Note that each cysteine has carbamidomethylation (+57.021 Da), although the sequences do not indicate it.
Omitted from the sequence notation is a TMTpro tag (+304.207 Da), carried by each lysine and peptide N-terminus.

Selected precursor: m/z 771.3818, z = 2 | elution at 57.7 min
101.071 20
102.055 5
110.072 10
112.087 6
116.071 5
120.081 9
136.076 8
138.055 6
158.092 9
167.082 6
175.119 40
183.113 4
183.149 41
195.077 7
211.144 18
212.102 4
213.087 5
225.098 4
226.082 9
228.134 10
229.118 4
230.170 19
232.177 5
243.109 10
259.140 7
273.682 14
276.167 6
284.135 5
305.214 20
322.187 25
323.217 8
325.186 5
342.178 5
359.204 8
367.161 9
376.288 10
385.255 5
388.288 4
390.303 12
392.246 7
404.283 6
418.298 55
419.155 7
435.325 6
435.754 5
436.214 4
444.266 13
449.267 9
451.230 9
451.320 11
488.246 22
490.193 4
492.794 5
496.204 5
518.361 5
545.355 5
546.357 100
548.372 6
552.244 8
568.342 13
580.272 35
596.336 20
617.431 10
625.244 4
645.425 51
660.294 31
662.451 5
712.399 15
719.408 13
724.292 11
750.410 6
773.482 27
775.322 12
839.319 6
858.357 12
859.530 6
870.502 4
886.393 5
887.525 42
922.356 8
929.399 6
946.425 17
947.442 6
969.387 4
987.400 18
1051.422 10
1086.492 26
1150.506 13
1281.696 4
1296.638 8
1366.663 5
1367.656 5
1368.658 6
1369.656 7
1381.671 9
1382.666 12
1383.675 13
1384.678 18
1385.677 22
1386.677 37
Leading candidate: SGFPGPDEEFR [confident]
Monoisotopic mass: 1540.7483 Da; Neutral mass: 1540.749 Da; Stretches of unproven order: P4-G5, P6-D7
What each peak is:
175.119,y1
322.187,y2
451.230,y3
580.272,y4
946.425,y8
1150.506,y10
392.246,b1
449.267,b2
596.336,b3
750.410,b5
158.092,y1-NH3
775.322,y6-NH3
929.399,y8-NH3
568.342,a3
102.055,Imm-E
112.087,Imm-R-NH3
120.081,Imm-F
305.214,whole tag
Apparently also in the isolation window: IQVQNPIVEM[Oxidation]DGDEM[Oxidation]TR/3 at m/z 771.05, with y2 276.167, b2 546.357, y4 552.244, b3 645.425, y6 724.292, b4 773.482, y7 839.319, b5 887.525

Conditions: Material from Arabidopsis thaliana was analysed. Sample details: material: seedlings; medium: MS solid medium. The digesting enzyme was trypsin. Run on Q Exactive HF, fragmented with HCD.